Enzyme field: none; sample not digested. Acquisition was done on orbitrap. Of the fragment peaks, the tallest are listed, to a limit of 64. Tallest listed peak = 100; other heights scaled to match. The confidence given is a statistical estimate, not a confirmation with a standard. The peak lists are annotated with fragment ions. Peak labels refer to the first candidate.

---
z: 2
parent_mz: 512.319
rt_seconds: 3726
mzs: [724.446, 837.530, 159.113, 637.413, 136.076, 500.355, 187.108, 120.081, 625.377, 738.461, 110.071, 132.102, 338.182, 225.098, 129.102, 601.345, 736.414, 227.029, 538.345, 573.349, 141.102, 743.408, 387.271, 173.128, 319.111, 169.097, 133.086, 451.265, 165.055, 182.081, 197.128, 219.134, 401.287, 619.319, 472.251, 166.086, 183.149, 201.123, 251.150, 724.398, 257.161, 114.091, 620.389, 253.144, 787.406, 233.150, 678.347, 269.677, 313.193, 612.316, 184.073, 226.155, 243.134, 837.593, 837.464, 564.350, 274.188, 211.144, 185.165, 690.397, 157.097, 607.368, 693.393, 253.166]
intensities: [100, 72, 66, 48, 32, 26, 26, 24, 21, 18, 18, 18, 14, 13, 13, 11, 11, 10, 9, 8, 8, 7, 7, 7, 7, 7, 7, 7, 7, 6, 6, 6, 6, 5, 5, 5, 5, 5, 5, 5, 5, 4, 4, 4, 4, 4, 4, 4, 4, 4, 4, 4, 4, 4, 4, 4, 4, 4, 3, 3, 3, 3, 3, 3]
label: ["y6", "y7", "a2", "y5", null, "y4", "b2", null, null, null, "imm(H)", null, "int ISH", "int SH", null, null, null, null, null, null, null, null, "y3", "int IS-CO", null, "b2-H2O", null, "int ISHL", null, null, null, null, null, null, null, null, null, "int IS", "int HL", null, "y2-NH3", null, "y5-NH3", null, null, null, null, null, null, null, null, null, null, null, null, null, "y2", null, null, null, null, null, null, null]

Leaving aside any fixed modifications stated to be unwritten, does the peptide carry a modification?
No modifications to list.

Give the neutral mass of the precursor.
It is 1022.623 Da, since (m/z − 1.00728) × 2 gives that value.

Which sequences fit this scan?
SVISHLLRV 99%

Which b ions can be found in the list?
b2.